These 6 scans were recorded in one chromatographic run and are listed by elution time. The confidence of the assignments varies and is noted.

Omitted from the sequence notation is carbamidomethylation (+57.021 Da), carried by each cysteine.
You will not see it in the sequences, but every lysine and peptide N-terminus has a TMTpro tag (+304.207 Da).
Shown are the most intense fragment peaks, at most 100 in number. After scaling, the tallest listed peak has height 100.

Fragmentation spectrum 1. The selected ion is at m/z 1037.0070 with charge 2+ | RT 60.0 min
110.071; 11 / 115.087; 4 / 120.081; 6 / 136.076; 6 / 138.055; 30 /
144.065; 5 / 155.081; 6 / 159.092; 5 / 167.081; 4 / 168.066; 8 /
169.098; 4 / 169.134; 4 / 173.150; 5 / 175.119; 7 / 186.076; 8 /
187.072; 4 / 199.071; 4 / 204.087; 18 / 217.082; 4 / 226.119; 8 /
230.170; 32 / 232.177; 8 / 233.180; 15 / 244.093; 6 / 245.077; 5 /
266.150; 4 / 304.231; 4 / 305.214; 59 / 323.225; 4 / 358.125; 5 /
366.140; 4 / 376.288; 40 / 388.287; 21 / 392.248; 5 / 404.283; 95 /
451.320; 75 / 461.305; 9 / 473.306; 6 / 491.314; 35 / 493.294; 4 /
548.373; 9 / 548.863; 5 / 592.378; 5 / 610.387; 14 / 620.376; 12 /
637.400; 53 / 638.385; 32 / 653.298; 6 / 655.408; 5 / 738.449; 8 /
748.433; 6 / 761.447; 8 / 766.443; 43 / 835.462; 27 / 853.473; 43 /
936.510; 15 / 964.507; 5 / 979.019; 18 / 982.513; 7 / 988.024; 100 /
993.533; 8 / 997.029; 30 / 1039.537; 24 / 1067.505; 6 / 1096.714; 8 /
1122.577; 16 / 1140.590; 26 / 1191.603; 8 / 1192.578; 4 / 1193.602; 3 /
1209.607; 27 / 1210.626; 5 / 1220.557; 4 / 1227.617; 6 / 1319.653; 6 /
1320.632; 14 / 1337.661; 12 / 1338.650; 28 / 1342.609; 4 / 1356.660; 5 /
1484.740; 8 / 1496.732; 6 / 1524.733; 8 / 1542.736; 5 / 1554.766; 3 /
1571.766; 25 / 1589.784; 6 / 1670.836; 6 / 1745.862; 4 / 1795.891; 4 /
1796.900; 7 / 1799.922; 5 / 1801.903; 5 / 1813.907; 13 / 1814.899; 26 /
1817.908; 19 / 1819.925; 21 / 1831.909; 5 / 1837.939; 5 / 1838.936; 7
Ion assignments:
* 120.08 = imm F
* 159.09 = imm W
* 187.07 = internal-GE
* 199.07 = internal-ES-H2O
* 217.08 = internal-ES
* 305.21 = cleaved tag
* 376.29 = a1
* 404.28 = b1
* 451.32 = y1
* 473.31 = b2-H2O
* 491.31 = b2
* 610.39 = a3
* 620.38 = b3-H2O
* 637.40 = y2
* 638.39 = b3
* 738.45 = a4
* 748.43 = b4-H2O
* 766.44 = b4
* 835.46 = b5-H3PO4
* 853.47 = y4
* 936.51 = b6-H3PO4
* 964.51 = y5-H2O
* 982.51 = y5
* 988.02 = precursor-H3PO4++
* 993.53 = b7-H3PO4
* 1039.54 = y6
* 1122.58 = b8-H3PO4
* 1140.59 = y7
* 1209.61 = b9-H3PO4
* 1220.56 = b8
* 1337.66 = y9-H3PO4
* 1338.65 = b10-H3PO4
* 1484.74 = y10-H3PO4
* 1524.73 = b11-H3PO4
* 1571.77 = y11-H3PO4
Best candidate: VSFQS(+79.97)TGESEWK
Match confidence: probable, 90%

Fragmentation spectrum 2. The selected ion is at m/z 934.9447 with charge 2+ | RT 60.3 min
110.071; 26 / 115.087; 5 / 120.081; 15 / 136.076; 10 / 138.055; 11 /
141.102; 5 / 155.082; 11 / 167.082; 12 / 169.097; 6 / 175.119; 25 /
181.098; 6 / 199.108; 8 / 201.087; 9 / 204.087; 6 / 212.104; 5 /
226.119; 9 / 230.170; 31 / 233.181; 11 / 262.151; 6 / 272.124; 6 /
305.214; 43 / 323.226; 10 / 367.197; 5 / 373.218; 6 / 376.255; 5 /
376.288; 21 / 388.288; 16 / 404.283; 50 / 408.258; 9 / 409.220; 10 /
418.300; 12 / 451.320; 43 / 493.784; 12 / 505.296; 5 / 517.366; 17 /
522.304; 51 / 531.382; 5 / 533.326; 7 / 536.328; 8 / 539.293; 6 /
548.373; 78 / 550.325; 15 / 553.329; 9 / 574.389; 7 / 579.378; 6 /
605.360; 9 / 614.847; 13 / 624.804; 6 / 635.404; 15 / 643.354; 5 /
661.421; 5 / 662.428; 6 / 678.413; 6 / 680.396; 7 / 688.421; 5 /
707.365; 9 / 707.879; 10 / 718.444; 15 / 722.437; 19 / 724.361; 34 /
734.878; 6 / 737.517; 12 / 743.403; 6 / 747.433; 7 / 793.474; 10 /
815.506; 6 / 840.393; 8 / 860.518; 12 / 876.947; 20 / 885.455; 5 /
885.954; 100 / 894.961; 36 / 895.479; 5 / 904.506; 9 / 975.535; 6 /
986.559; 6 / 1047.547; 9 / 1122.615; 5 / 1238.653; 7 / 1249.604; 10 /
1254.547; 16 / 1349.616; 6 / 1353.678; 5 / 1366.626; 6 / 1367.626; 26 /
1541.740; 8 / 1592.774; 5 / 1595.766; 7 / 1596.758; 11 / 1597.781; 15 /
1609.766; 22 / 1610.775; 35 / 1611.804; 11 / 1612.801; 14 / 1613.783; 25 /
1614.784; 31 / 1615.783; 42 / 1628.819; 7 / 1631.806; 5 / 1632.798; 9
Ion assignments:
* 120.08 = imm F
* 175.12 = y1
* 262.15 = y2
* 305.21 = cleaved tag
* 376.29 = a1
* 404.28 = b1
* 409.22 = y3
* 517.37 = b2
* 522.30 = y4
* 574.39 = b3
* 661.42 = b4
* 662.43 = b4 M+1
* 724.36 = y6
* 885.46 = precursor-H3PO4++
* 885.95 = precursor-H3PO4++ M+1
* 1366.63 = y13-H3PO4
* 1367.63 = y13-H3PO4 M+1
Best candidate: VLGSS(+79.97)NSDSDLFSR picked at isotope +1
Match confidence: likely, 65%
Not ruled out: VLGSSNS(+79.97)DSDLFSR picked at isotope +1 (unlikely, 25%); VLGS(+79.97)SNSDSDLFSR picked at isotope +1 (unlikely, 5%)

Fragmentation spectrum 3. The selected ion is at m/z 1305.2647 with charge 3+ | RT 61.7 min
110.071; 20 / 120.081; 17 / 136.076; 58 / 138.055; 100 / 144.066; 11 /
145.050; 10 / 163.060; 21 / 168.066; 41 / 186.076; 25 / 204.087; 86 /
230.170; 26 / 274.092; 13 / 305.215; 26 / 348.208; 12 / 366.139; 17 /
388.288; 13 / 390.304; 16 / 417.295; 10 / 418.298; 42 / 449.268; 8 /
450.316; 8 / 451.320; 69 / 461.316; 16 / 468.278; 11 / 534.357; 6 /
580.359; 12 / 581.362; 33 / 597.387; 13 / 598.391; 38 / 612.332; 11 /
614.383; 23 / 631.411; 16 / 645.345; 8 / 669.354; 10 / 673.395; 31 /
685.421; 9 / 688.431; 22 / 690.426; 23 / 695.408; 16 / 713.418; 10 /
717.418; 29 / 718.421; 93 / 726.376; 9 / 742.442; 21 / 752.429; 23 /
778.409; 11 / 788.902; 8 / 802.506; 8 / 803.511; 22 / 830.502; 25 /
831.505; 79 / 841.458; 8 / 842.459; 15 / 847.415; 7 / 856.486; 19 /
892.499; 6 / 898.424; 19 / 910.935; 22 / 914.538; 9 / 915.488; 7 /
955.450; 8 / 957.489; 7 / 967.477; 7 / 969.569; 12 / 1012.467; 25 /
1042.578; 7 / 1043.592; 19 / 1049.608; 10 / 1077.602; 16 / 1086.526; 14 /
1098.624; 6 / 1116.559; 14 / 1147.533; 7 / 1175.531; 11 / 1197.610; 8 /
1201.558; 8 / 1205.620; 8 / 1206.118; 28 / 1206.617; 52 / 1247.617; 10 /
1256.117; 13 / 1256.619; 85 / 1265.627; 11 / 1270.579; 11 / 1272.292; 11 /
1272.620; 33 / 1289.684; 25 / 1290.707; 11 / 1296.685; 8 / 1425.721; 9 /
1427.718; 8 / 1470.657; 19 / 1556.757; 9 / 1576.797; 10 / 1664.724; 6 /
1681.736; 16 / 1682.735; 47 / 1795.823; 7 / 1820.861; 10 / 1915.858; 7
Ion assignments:
* 110.07 = imm H
* 136.08 = imm Y
* 305.22 = cleaved tag
* 451.32 = y1
* 461.32 = b1
* 614.38 = y2
* 645.35 = b8++
* 673.40 = b3
* 685.42 = y3
* 742.44 = y4
* 788.90 = b11++
* 847.42 = y12-H3PO4++
* 856.49 = y5
* 910.94 = b13++
* 914.54 = b5
* 967.48 = b14++
* 969.57 = y6
* 1049.61 = a6
* 1077.60 = b6
* 1272.29 = precursor-H3PO4+++
* 1272.62 = precursor-H3PO4+++ M+1
* 1289.68 = b8
* 1296.69 = y9-H3PO4
* 1425.72 = y10-H3PO4
* 1556.76 = y11-H3PO4
* 1576.80 = b11
* 1820.86 = b13
Best candidate: RPDIQYPDATDEDITSHMES(+79.97)EELNGAYK picked at isotope +1
Match confidence: probable, 90%

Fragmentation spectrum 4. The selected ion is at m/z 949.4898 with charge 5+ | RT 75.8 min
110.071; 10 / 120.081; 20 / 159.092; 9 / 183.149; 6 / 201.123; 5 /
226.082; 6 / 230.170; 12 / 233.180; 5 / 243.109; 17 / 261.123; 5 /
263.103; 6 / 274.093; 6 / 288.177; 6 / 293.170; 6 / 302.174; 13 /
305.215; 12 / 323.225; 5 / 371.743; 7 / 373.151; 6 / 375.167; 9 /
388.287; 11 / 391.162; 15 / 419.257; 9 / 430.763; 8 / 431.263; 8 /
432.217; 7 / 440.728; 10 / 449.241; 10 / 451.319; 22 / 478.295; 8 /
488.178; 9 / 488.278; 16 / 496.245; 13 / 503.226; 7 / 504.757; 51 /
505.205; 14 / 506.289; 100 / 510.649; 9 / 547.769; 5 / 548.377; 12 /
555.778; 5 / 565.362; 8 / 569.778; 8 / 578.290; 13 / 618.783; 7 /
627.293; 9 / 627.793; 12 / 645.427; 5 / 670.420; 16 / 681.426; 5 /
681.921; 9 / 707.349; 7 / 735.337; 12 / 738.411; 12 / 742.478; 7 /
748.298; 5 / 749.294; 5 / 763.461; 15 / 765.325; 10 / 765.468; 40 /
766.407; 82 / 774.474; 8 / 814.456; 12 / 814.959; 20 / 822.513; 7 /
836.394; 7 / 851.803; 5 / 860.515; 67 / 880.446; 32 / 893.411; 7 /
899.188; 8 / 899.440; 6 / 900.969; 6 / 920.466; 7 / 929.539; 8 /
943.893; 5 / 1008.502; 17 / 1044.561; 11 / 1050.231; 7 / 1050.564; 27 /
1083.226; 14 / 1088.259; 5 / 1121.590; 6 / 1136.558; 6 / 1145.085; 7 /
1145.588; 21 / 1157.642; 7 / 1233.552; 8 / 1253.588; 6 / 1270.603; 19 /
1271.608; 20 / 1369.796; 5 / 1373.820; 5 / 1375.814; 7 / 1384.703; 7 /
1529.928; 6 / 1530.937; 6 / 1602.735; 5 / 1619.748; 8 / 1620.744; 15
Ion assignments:
* 110.07 = imm H
* 120.08 = imm F
* 159.09 = imm W
* 243.11 = internal-NQ
* 261.12 = internal-PY
* 263.10 = internal-FD
* 305.22 = cleaved tag
* 375.17 = internal-PYN
* 391.16 = internal-QFD
* 419.26 = b2
* 430.76 = y5++
* 431.26 = y5++ M+1
* 451.32 = y1
* 478.30 = a3
* 488.28 = b3-H2O
* 503.23 = internal-PYNQ
* 505.21 = internal-NQFD
* 506.29 = b3
* 565.36 = y2
* 681.43 = y7-H3PO4++
* 738.41 = a5
* 763.46 = y4
* 765.33 = internal-PYNQFD
* 765.47 = y9-H3PO4++
* 766.41 = b5
* 814.46 = y9++
* 814.96 = y9++ M+1
* 860.52 = y5
* 880.45 = b6
* 929.54 = y6-H3PO4
* 1008.50 = b7
* 1270.60 = b9
* 1271.61 = b9 M+1
* 1529.93 = y9-H3PO4
* 1530.94 = y9-H3PO4 M+1
Best candidate: GGSPYNQFDIIPGDTLGGHTGPAGDSWLPAKS(+79.97)PPTNK picked at isotope +1
Match confidence: probable, 90%

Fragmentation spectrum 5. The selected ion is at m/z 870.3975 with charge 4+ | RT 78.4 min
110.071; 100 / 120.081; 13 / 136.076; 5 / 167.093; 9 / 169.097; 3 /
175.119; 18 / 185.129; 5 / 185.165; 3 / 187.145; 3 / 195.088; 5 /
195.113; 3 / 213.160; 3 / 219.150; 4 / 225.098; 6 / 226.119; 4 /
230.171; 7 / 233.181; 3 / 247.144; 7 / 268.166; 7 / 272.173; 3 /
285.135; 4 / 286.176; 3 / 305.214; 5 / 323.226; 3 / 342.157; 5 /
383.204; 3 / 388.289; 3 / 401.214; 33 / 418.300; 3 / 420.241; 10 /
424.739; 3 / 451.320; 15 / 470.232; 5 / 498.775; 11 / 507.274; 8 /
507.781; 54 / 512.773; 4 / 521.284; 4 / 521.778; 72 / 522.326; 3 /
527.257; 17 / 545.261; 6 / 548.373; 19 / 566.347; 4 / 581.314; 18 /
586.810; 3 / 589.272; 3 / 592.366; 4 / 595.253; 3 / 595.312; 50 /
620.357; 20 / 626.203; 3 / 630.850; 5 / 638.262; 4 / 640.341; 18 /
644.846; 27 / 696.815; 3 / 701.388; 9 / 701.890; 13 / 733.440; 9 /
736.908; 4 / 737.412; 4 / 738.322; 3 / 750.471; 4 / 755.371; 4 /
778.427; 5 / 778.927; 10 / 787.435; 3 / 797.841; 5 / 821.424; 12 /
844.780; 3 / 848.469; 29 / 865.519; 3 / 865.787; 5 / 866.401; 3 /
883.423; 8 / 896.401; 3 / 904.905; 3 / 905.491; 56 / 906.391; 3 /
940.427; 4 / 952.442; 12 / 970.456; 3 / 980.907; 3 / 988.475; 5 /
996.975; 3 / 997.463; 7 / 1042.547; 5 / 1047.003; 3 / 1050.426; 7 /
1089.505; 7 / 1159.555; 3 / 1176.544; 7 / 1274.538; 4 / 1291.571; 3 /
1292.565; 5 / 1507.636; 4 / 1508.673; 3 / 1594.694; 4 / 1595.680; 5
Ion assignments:
* 110.07 = imm H
* 120.08 = imm F
* 167.09 = internal-GH-CO
* 175.12 = y1
* 185.13 = internal-LA
* 185.17 = internal-VL-CO
* 195.09 = internal-GH
* 213.16 = internal-VL
* 219.15 = internal-FV-CO
* 225.10 = internal-HS
* 247.14 = internal-FV
* 268.17 = internal-LAT-H2O
* 285.14 = internal-HF
* 286.18 = internal-LAT
* 305.21 = cleaved tag
* 342.16 = internal-GHF
* 383.20 = y3-H2O
* 401.21 = y3
* 420.24 = b1
* 470.23 = y4-H3PO4
* 507.27 = b2
* 512.77 = b7-H2O++
* 521.78 = b7++
* 527.26 = y5-H3PO4
* 592.37 = a3
* 595.31 = b8++
* 620.36 = b3
* 640.34 = y6-H3PO4
* 644.85 = b9++
* 701.39 = b10++
* 701.89 = b10++ M+1
* 733.44 = b4
* 736.91 = b11++
* 737.41 = b11++ M+1
* 738.32 = y6
* 755.37 = y7-H3PO4
* 778.43 = b12-H2O++
* 778.93 = b12-H2O++ M+1
* 787.44 = b12++
* 848.47 = b5
* 883.42 = y8-H3PO4
* 905.49 = b6
* 970.46 = b24+++
* 1042.55 = b7
* 1050.43 = y9-H2O
Best candidate: DSLLDGHFVLATLSDTDS(+79.97)HSQDLGS(+79.97)PER picked at isotope +2
Match confidence: unlikely, 30%
Not ruled out: DSLLDGHFVLATLSDTDSHS(+79.97)QDLGS(+79.97)PER picked at isotope +2 (unlikely, 30%); DSLLDGHFVLATLS(+79.97)DTDSHSQDLGS(+79.97)PER picked at isotope +2 (unlikely, 15%); DSLLDGHFVLATLSDT(+79.97)DSHSQDLGS(+79.97)PER picked at isotope +2 (unlikely, 10%)

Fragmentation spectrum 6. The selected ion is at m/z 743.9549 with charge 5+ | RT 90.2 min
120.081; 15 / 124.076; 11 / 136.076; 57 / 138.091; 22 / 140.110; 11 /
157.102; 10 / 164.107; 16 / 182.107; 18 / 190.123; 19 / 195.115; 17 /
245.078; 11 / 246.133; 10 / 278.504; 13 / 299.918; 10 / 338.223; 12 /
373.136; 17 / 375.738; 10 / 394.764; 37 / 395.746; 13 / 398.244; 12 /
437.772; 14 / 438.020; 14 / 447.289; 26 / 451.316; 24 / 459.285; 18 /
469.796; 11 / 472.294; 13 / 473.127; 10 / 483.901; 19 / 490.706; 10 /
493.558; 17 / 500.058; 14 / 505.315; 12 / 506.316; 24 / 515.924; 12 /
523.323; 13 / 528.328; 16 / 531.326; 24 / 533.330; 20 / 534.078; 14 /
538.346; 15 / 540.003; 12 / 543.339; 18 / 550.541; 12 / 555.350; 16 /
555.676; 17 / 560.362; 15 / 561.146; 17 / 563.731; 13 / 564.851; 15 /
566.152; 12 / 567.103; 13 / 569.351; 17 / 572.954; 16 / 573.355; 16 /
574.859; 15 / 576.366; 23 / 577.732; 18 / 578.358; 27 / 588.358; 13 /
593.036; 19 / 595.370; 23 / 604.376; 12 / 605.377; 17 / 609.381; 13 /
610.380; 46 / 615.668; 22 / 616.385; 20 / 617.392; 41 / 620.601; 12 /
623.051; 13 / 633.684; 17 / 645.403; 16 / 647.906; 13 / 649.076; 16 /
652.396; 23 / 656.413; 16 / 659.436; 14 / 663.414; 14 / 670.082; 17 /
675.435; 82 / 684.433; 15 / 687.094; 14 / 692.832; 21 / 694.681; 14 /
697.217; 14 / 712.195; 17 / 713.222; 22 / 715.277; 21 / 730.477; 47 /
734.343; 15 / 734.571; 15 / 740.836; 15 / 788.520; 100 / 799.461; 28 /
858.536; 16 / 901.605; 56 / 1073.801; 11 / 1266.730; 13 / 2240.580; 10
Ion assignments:
* 120.08 = imm F
* 447.29 = b2
* 451.32 = y1
* 538.35 = y2
* 560.36 = b3
* 617.39 = b4
* 652.40 = y3
* 730.48 = b5
* 734.34 = y9++
* 799.46 = y4
* 858.54 = b6
Best candidate: AALGLQDSDDEDAAVDIDEQIES(+79.97)MFNSK picked at isotope +1
Match confidence: possible, 50%
Not ruled out: AALGLQDS(+79.97)DDEDAAVDIDEQIESMFNSK picked at isotope +1 (possible, 40%)

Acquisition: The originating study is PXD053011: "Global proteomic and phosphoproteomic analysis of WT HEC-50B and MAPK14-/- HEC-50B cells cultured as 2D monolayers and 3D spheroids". Organism(s): Homo sapiens. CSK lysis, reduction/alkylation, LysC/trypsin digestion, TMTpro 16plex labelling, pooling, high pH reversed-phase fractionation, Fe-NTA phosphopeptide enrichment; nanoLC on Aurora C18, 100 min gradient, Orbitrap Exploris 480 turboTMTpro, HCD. Sample details: strain: HEC-50B; material: cells; time: 12 days culture; extract: phosphopeptides (Fe-NTA enrichment); mixed conditions: wild type and MAPK14 knockout, 2D monolayer and 3D spheroid; fraction: 4. The proteins were cleaved with trypsin. Instrument used: Orbitrap Exploris 480. Fragmentation used: HCD.